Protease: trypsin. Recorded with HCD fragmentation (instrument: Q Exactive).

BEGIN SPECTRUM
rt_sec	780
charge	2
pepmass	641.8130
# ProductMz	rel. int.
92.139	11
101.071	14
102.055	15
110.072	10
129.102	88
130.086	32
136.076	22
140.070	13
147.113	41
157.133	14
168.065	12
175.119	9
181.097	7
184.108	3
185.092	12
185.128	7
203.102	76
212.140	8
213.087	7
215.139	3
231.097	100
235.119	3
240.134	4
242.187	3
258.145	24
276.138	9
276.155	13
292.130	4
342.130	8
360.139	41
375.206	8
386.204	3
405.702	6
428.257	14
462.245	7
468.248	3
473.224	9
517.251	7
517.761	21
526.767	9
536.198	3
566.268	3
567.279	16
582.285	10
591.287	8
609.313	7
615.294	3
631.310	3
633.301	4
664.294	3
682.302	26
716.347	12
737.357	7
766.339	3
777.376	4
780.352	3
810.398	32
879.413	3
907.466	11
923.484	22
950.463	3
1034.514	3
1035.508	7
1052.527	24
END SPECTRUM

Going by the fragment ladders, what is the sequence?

Converting the precursor at m/z 641.8130 (2+) to neutral mass gives 1281.611 Da.

y series, read from the C-terminus, beginning at water plus a proton (19.018):
y1 147.113: +128.095 = K
y2 276.155: +129.042 = E
y4 567.279: +291.124 = possibly Q + Y
y5 682.302: +115.023 = D
y6 810.398: +128.096 = K
y7 923.484: +113.086 = L/I
y8 1052.527: +129.043 = E
What is left from the last y ion to MH+: 230.09 = possibly E + T, or M + V

Start at 1.007 (a proton) and follow the b series from the N-terminus:
b2 231.097: +230.090 = possibly E + T, or M + V
b3 360.139: +129.042 = E
b4 473.224: +113.085 = L/I
b6 716.347: +243.123 = possibly D + K, or R + S
b7 879.413: +163.066 = Y
From the last b ion to the whole peptide (MH+ - H2O): 385.20 = a gap of unknown composition

Given the precursor mass, the b ion at 879.413 and the y ion at 276.155 break bonds that are 128.06 apart: Q

The steps fix [230.090 Da]ELKDYQEK, where a mass stands for residues that they leave open. L is written for L/I.

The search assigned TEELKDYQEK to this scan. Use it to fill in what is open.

230.090 = TE (calculated 230.090)
Total: 1281.609 Da calculated, 1281.611 Da from the precursor.

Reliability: very strong, 99%
Peak annotations: immonium Q = 101.07 | immonium E = 102.06 | y1-H2O = 129.10 | y1-NH3 = 130.09 | immonium Y = 136.08 | y1 = 147.11 | a2 = 203.10 | b2-H2O = 213.09 | b2 = 231.10 | int LK = 242.19 | y2-H2O = 258.15 | y2 = 276.16 | int YQ = 292.13 | b3-H2O = 342.13 | b3 = 360.14 | y3-H2O = 386.20 | y6++ = 405.70 | y7++ = 462.25 | b4 = 473.22 | y8-H2O++ = 517.76 | y8++ = 526.77 | int DYQE = 536.20 | y4 = 567.28 | y9-H2O++ = 582.29 | y9++ = 591.29 | p-NH3++ = 633.30 | y5-H2O = 664.29 | y5 = 682.30 | b6 = 716.35 | y6 = 810.40 | b7 = 879.41 | y7 = 923.48 | y8-H2O = 1034.51 | y8-NH3 = 1035.51 | y8 = 1052.53